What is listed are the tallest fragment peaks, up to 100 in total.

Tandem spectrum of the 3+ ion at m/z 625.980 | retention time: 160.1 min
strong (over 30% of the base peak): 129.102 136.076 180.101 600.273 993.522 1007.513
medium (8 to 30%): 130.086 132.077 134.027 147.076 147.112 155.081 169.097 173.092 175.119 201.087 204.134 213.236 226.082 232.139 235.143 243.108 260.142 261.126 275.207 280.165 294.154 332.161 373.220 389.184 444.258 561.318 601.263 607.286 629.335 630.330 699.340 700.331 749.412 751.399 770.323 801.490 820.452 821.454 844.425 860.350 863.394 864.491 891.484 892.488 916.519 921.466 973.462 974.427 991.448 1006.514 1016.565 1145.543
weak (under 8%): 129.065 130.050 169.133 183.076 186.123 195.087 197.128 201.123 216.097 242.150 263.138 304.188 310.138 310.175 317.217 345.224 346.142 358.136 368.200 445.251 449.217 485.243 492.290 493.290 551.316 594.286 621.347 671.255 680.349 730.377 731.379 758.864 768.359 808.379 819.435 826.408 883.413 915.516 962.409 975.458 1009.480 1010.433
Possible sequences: {"DRVNDVC[Carboxymethyl]TNGQDLIKK": 0.90}
Mods: carboxymethylation on C7; Chemical formula: C76H130N24O29S; Backbone bonds with an ion: 8 of 15; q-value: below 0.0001
Annotated peaks: 147.112 (y1 +K); 275.207 (y2 +K); 801.490 (y7); 915.516 (y8 +N); 1016.565 (y9 +T); 485.243 (b4); 600.273 (b5 +D); 699.340 (b6 +V); 860.350 (b7 +C[Carboxymethyl]); 129.102 (y1-18); 130.086 (y1-17); 630.330 (y11-17^2)
Probably co-isolated: MKEIAEAYLGK, 2+, precursor 626.83. Ions: 204.134 (y2); 260.142 (b2); 317.217 (y3); 389.184 (b3); 551.316 (y5); 751.399 (y7); 993.522 (y9)

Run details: The study covers Callithrix jacchus and Mus musculus. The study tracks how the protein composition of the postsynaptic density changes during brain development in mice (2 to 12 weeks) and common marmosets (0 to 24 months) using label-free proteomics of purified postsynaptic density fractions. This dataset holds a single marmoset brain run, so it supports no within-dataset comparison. Sample details: health: normal; time: adult; extract: postsynaptic density fraction. Proteins were proteolysed with trypsin. Recorded with HCD fragmentation (instrument: Q Exactive HF-X).